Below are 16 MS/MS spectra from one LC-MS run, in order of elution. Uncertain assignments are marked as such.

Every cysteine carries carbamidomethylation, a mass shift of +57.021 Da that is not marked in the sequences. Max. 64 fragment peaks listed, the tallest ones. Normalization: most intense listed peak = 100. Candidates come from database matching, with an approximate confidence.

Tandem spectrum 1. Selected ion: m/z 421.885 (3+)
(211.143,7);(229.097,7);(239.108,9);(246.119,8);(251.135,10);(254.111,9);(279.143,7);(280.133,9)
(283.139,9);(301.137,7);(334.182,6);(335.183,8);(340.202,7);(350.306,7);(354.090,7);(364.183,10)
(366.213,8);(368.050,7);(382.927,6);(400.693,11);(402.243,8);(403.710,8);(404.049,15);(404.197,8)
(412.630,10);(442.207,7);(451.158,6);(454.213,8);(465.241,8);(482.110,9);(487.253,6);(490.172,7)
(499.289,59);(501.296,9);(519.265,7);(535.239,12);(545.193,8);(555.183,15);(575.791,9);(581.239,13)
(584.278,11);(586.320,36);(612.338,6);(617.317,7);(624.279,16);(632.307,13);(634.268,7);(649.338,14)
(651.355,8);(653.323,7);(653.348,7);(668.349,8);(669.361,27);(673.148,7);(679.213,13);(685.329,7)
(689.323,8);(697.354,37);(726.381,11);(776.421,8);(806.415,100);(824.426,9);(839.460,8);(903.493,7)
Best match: LACIHT[Dehydrated]SPLNR (weak, 45%); LACIHT[Dehydrated]SPINR (weak, 45%)
Peak annotations for the leading candidate: 334.18: int IHT[Dehydrated]; 335.18: y6^2+; 402.24: y3; 403.71: y7^2+; 499.29: y4; 575.79: y10^2+; 586.32: y5; 651.36: y6-18; 669.36: y6; 806.42: y7

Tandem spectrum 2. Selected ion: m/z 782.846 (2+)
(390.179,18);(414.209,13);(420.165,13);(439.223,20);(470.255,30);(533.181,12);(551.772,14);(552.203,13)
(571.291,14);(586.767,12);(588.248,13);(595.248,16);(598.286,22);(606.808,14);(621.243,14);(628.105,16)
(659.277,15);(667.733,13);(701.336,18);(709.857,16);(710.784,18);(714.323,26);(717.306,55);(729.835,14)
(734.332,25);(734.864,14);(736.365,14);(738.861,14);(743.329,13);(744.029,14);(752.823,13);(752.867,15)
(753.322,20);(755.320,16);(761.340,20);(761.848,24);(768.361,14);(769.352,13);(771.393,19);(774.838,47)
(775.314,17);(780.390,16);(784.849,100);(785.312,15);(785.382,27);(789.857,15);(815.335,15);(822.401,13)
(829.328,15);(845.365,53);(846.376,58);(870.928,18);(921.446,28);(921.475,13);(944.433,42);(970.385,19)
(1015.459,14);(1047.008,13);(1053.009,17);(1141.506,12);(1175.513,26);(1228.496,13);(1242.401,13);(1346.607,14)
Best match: M[Oxidation]AK[Carbamyl]CAVQDYTYR (strong, 90%)
Peak annotations: 390.18: b3; 439.22: y3; 533.18: b4-17; 588.25: y9^2+; 621.24: b5; 717.31: y5; 845.37: y6; 944.43: y7; 1015.46: y8; 1175.51: y9; 1346.61: y10

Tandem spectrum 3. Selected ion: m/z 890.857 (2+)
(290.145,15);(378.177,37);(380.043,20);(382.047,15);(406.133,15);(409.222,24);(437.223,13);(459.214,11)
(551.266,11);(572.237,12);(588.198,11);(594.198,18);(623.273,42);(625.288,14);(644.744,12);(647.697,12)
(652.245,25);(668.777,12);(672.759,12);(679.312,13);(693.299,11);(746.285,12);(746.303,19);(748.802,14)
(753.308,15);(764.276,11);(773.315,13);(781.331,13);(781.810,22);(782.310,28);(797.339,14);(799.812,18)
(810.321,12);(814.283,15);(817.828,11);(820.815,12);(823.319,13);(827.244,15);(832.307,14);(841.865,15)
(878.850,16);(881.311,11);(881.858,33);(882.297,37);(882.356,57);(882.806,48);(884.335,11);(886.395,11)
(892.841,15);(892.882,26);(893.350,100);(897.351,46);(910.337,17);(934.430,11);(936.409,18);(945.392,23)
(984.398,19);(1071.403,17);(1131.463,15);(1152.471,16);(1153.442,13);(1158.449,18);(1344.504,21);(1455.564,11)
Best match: FAAFGESSSSGTEM[Oxidation]NN[Deamidated]K (weak, 50%); FAAFGESSSSGTEM[Oxidation]N[Deamidated]NK (weak, 45%)
Peak annotations for the leading candidate: 290.15: b3; 409.22: a4; 437.22: b4; 459.21: y4-64; 623.27: b6; 652.25: y5; 672.76: y13^2+; 746.30: y14^2+; 753.31: y6; 773.32: y15-17^2+; 781.81: y15^2+; 782.31: y15^2+ iso1; 797.34: b8; 810.32: y7; 881.86: p-18^2+; 882.36: p-17^2+; 897.35: y8; 984.40: y9; 1071.40: y10; 1158.45: y11; 1344.50: y13

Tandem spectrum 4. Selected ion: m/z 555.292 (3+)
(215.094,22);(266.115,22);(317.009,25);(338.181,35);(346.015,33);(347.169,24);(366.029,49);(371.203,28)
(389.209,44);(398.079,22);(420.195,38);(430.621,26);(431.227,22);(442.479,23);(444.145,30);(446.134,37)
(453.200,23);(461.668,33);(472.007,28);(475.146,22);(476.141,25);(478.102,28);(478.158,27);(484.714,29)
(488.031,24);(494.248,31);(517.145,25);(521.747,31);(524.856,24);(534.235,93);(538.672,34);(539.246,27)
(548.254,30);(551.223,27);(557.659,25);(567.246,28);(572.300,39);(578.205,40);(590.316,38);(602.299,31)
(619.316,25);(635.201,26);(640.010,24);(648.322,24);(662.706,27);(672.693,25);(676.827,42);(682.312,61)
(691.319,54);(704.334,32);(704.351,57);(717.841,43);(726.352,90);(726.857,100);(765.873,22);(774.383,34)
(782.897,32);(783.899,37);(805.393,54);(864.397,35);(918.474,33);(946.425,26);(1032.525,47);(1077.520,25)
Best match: VIVS[Dehydrated]NHNLTDTVQNK (strong, 85%)
Peak annotations: 389.21: y3; 420.20: int VS[Dehydrated]NH; 572.30: y5-17; 676.83: y12^2+; 704.35: y6; 717.84: y13-17^2+; 726.35: y13^2+; 726.86: y13^2+ iso1; 774.38: y14-17^2+; 782.90: y14^2+; 805.39: y7; 918.47: y8; 1032.53: y9

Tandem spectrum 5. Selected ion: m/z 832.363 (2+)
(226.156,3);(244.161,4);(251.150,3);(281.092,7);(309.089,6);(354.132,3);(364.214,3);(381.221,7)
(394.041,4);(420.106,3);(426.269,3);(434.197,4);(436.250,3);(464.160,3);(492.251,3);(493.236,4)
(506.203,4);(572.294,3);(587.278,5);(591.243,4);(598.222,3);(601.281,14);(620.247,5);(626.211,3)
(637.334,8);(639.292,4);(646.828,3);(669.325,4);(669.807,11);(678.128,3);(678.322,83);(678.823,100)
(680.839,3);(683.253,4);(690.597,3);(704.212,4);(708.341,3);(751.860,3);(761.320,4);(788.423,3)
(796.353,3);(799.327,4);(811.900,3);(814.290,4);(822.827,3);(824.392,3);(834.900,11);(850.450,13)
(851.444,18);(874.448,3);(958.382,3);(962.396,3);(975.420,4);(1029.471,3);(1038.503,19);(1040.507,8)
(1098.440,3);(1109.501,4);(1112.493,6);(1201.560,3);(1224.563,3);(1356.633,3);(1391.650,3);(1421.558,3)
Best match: not identified

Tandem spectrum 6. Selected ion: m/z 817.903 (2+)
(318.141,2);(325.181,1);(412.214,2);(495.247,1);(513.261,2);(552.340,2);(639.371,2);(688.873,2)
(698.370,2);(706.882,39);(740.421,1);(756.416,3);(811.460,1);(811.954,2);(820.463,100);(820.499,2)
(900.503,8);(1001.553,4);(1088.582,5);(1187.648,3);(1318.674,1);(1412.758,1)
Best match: unidentified

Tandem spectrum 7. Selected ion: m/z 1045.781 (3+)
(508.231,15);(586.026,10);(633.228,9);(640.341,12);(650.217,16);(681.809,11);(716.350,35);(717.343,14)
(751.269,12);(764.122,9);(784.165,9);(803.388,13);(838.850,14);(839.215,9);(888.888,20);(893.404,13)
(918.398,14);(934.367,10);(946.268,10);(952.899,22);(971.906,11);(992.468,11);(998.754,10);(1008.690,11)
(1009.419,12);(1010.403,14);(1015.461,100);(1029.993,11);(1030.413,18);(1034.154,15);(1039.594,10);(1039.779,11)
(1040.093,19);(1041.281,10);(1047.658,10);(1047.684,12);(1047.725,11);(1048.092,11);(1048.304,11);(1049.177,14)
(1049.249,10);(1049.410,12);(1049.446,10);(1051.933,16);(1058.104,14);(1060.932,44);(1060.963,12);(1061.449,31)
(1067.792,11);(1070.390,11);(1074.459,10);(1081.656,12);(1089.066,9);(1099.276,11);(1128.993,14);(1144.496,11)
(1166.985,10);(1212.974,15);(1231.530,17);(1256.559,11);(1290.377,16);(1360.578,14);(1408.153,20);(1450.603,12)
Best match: CCSLETKPECSPLNVESEPN[Deamidated]SPQTQDK (strong, 90%)
Peak annotations: 508.23: y9^2+; 650.22: b5; 716.35: y6; 751.27: b6; 803.39: y7; 838.85: b14^2+; 918.40: y8; 952.90: b16^2+; 1015.46: y9; 1039.78: p-18^3+; 1040.09: p-17^3+; 1051.93: b18-18^2+; 1060.96: b18^2+; 1128.99: y20^2+; 1144.50: y10; 1166.99: b20^2+; 1231.53: y11; 1360.58: y12; 1408.15: y25^2+

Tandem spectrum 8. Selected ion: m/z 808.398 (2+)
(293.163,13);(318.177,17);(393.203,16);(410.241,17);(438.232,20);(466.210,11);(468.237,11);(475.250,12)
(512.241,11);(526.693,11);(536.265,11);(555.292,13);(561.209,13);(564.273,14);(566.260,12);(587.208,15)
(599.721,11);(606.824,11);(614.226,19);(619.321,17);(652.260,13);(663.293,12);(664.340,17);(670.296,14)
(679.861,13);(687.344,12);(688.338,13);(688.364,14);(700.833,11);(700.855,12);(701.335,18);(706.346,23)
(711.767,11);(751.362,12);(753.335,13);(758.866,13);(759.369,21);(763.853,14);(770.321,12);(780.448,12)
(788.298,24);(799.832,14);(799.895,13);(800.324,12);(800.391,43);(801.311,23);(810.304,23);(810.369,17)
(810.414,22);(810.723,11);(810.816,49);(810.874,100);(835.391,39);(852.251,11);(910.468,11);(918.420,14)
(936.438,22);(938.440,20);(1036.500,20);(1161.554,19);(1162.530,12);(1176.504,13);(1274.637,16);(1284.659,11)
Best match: VNQIGS[Dehydrated]VTESLQACK (moderate, 65%); VNQIGSVT[Dehydrated]ESLQACK (very weak, 15%)
Peak annotations for the leading candidate: 438.23: b4-17; 564.27: b6-17; 619.32: y5; 688.34: y6-18; 706.35: y6; 758.87: y14^2+; 759.37: y14^2+ iso1; 799.90: p-17^2+; 835.39: y7; 910.47: b9; 918.42: y8-18; 936.44: y8; 1161.55: y11; 1274.64: y12

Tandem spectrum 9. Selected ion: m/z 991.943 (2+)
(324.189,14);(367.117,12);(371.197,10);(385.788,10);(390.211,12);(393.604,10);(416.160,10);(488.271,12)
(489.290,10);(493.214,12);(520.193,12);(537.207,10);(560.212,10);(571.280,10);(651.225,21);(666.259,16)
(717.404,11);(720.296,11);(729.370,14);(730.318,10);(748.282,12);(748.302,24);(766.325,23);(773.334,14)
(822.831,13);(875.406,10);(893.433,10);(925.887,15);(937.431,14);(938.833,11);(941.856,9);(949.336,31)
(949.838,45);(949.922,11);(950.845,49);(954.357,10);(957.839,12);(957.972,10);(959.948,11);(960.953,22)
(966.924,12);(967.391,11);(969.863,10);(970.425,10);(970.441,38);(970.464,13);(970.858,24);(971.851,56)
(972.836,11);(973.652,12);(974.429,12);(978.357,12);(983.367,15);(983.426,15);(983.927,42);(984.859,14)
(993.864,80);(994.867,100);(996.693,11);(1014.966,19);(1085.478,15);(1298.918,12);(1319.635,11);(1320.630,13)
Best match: unidentified

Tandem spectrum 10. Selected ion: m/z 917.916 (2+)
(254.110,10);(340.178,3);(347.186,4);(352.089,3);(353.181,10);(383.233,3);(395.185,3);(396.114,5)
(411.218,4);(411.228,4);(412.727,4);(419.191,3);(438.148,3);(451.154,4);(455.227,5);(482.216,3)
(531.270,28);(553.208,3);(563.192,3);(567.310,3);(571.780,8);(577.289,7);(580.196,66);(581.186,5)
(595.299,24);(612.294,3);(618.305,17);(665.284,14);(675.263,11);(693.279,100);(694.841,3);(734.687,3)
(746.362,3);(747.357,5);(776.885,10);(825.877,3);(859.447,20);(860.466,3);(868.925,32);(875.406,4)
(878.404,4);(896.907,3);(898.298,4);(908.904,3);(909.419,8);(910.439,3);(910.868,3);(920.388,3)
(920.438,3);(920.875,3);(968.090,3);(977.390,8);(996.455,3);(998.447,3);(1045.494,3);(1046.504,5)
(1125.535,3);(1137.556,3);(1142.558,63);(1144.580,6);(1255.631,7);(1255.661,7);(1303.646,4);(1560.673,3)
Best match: SPS[Phospho]VELPGEIQSPSAEK (strong, 85%); S[Phospho]PSVELPGEIQSPSAEK (very weak, 10%)
Peak annotations for the leading candidate: 254.11: b3-98; 347.19: y3; 352.09: b3; 353.18: b4-98; 396.11: int S[Phospho]VE; 451.15: b4; 482.22: b5-98; 531.27: y5; 571.78: y11^2+; 580.20: b5; 595.30: b6-98; 612.29: int PGEIQS; 618.31: y6; 665.28: a6; 675.26: b6-18; 693.28: b6; 746.36: y7; 776.89: y15-98^2+; 825.88: y15^2+; 859.45: y8; 868.93: p-98^2+; 878.40: b9-98; 908.90: p-18^2+; 909.42: p-17^2+; 1045.49: y10; 1125.54: y11-17; 1142.56: y11; 1255.66: y12; 1303.65: b13-98

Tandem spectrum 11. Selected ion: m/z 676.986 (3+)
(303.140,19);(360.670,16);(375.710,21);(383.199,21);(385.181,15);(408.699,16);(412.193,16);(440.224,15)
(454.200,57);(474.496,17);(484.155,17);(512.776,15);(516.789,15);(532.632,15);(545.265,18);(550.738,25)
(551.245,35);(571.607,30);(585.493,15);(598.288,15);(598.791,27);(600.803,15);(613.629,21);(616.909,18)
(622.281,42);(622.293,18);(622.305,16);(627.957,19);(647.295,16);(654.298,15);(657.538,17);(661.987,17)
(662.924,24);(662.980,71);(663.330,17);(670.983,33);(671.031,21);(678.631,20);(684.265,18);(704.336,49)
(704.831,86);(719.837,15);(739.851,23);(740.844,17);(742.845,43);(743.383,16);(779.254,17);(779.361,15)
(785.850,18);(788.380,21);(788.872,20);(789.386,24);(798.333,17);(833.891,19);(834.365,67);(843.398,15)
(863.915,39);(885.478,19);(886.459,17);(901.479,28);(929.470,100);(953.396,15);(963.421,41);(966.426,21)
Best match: [Carbamyl]-SSVHPAPPLHESMALEHF (strong, 85%)
Peak annotations: 303.14: y2; 408.70: b8^2+; 454.20: b4; 545.27: y4; 550.74: y9^2+; 551.25: b5; 571.61: y15^3+; 598.29: b11^2+; 622.29: b6; 670.98: p-18^3+; 704.34: y12^2+; 739.85: y13^2+; 742.85: b14^2+; 779.36: y14-18^2+; 788.38: y14^2+; 834.37: y7; 863.92: b16^2+; 901.48: a9; 929.47: b9; 963.42: y8

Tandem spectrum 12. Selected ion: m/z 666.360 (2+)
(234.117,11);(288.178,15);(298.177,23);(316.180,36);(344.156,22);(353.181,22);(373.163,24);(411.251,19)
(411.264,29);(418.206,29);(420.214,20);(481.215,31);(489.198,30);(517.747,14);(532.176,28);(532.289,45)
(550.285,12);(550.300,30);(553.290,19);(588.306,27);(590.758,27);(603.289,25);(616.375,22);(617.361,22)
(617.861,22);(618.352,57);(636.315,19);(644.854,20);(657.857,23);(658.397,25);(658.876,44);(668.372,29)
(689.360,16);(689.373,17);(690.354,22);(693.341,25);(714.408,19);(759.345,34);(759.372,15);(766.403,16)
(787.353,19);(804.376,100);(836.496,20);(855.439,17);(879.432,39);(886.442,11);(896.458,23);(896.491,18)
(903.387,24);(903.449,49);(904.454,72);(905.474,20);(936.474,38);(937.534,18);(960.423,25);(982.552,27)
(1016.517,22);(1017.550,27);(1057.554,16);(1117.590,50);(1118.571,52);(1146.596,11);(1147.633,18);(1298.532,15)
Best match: TLTIVDTGIGMT[Dehydrated]K (weak, 45%); TLTLVDTGIGMT[Dehydrated]K (weak, 45%)
Peak annotations for the leading candidate: 298.18: b3-18; 316.18: b3; 344.16: y3-17; 411.26: b4-18; 418.21: y4; 550.30: y11-18^2+; 588.31: y6; 657.86: p-17^2+; 689.36: y7; 787.35: y8-17; 804.38: y8; 886.44: y9-17; 896.49: b9-18; 903.45: y9; 1016.52: y10; 1117.59: y11

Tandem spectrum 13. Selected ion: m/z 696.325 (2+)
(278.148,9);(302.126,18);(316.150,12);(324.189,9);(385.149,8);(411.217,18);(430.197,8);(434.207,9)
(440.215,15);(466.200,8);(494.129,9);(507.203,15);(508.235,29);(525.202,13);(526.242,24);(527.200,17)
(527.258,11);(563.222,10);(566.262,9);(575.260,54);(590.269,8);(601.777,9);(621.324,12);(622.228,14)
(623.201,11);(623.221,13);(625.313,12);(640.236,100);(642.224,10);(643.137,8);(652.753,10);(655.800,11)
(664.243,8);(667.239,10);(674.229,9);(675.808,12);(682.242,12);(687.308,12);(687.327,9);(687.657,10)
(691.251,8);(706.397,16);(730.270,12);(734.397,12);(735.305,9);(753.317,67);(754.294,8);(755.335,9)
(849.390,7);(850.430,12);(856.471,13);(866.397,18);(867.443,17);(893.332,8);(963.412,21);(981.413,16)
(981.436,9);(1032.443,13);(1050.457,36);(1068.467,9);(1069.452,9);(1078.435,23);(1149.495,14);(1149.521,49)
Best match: unknown

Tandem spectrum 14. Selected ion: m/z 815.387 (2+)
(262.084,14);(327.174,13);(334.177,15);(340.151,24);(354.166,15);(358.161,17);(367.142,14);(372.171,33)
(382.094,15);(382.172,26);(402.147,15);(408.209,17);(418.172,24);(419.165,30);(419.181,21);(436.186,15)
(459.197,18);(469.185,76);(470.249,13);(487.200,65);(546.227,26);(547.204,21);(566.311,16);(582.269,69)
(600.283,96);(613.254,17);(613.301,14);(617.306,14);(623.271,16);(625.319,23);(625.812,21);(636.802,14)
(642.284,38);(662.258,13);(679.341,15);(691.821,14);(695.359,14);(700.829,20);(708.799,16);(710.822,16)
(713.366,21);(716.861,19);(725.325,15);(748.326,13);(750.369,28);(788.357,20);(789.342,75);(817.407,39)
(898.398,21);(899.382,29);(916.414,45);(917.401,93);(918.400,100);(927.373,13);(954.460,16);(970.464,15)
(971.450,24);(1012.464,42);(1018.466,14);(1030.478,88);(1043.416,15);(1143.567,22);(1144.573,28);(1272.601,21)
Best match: EVEELLQEIQ[Ammonia-loss]CEK (weak, 40%)
Peak annotations: 340.15: b3-18; 354.17: int EIQ[Ammonia-loss]; 358.16: b3; 372.17: int EEL; 418.17: y3-18; 419.17: y3-17; 436.19: y3; 459.20: y7^2+; 469.19: b4-18; 487.20: b4; 547.20: y4; 582.27: b5-18; 600.28: b5; 636.80: y10^2+; 642.28: y5-18; 695.36: b6-18; 713.37: b6; 789.34: y6; 899.38: y7-18; 917.40: y7; 918.40: y7 iso1; 970.46: b8; 1012.46: y8-18; 1030.48: y8; 1143.57: y9; 1144.57: y9 iso1; 1272.60: y10

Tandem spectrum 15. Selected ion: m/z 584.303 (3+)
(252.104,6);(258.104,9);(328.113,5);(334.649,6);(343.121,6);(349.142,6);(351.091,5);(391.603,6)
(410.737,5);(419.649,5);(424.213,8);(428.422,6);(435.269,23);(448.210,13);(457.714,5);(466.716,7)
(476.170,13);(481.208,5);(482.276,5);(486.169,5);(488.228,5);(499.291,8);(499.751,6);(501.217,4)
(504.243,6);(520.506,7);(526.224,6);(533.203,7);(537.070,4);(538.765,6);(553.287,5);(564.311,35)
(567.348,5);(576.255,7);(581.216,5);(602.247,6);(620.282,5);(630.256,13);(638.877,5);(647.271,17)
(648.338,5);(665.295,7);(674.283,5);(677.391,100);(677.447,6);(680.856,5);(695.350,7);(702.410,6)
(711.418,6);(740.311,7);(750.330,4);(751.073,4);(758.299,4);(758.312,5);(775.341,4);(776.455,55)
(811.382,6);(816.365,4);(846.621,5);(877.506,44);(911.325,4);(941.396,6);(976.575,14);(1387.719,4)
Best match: MSQEK[Carbamyl]QVTVLELFR (strong, 90%)
Peak annotations: 435.27: y3; 476.17: b4; 488.23: b8^2+; 564.31: y4; 630.26: b5-17; 647.27: b5; 677.39: y5; 758.31: b6-17; 775.34: b6; 776.46: y6; 877.51: y7; 976.58: y8

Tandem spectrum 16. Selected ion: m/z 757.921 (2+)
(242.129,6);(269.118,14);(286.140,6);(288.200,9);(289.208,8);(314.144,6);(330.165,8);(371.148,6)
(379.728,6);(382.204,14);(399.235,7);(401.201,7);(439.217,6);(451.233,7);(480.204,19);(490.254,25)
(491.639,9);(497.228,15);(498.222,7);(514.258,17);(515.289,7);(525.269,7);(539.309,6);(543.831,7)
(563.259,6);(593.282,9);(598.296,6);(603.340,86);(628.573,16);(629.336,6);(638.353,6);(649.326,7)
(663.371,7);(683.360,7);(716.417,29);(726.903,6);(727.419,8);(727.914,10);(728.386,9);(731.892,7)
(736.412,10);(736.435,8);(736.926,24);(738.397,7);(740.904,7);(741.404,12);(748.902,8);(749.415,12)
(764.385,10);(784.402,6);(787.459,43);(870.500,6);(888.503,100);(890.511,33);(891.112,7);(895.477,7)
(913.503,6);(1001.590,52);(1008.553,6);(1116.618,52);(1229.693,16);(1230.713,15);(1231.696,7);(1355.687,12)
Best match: K[Carbamyl]NIDLTAIISDLR (strong, 85%); [Carbamyl]-KNIDLTAIISDLR (very weak, 5%)
Peak annotations for the leading candidate: 269.12: b2-17; 288.20: y2; 330.17: int DLT; 382.20: b3-17; 399.24: b3; 401.20: int DLTA; 490.25: y4; 497.23: b4-17; 514.26: b4; 603.34: y5; 663.37: y12-18^2+; 716.42: y6; 728.39: b6; 749.42: p-17^2+; 787.46: y7; 870.50: y8-18; 888.50: y8; 895.48: b8-17; 1001.59: y9; 1008.55: b9-17; 1116.62: y10; 1229.69: y11

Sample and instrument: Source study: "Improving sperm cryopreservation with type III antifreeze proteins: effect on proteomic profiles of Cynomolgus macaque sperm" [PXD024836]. Experimental condition: organism: Macaca fascicularis; material: sperm. The protease used was trypsin. The instrument used was timsTOF Pro.